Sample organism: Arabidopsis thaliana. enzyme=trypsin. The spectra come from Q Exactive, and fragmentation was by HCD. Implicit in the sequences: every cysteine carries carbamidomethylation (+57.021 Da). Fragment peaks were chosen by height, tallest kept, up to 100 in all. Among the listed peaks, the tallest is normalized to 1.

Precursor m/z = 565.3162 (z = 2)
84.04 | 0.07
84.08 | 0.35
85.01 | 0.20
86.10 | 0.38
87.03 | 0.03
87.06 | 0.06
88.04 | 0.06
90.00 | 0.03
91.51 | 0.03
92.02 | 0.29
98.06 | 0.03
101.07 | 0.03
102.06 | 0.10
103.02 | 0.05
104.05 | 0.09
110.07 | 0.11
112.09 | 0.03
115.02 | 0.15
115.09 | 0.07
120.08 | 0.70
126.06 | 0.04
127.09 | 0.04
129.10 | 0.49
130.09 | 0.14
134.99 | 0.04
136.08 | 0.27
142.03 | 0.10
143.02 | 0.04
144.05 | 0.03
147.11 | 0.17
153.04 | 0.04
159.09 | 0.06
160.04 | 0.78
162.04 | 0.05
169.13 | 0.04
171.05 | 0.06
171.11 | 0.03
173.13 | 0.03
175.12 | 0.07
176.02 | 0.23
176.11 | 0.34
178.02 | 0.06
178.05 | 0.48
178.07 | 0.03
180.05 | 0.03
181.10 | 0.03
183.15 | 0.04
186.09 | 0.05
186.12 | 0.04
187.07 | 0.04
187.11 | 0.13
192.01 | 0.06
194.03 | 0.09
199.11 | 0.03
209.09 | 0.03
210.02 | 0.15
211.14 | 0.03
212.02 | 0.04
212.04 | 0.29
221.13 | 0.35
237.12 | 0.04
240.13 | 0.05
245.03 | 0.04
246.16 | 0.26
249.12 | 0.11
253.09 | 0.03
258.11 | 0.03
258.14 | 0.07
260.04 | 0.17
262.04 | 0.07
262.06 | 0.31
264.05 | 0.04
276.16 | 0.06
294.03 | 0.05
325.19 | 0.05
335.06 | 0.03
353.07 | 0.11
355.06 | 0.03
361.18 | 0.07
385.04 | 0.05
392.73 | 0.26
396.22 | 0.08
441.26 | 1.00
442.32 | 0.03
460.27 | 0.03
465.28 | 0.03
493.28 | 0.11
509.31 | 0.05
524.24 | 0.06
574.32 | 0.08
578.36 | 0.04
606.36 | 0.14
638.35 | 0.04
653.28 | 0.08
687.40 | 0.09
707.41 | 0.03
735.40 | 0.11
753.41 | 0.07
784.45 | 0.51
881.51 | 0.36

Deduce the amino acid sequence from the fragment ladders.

The precursor ion at m/z 565.3162 carries charge 2+, so its neutral mass is 1128.618 Da.

y ladder (C-terminus first), start = water + proton (19.018):
y1 147.11: +128.09 = K
y2 276.16: +129.05 = E
y4 460.27: +184.11 = a mass that would fit A + L/I
y5 574.32: +114.05 = N
y6 687.40: +113.08 = L/I
y7 784.45: +97.05 = P
y8 881.51: +97.06 = P
MH+ exceeds the last y ion by 248.12, corresponding to a mass that would fit F + T

Combined: {248.12}PPLN{184.11}EK. These steps give only the mass of each gap. L = Leu or Ile.

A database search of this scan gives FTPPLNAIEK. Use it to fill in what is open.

The gap of 248.12 is FT, calculated 248.116.
The gap of 184.11 is AI, calculated 184.121.
The peptide's calculated mass is 1128.618 Da.

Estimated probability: 0.99
Fragment matches: E-H2O immonium = 84.04 | K-NH3 immonium = 84.08 | L/I immonium = 86.10 | N immonium = 87.06 | E immonium = 102.06 | F immonium = 120.08 | y1-H2O = 129.10 | y1-NH3 = 130.09 | y1 = 147.11 | a2 = 221.13 | b2 = 249.12 | y2-H2O = 258.14 | y2 = 276.16 | int. PLN = 325.19 | y7²⁺ = 392.73 | int. PLNA = 396.22 | y8²⁺ = 441.26 | y4 = 460.27 | int. PPLNA = 493.28 | int. PLNAI = 509.31 | y5 = 574.32 | int. PPLNAI = 606.36 | int. PLNAIE = 638.35 | y6 = 687.40 | y7 = 784.45 | y8 = 881.51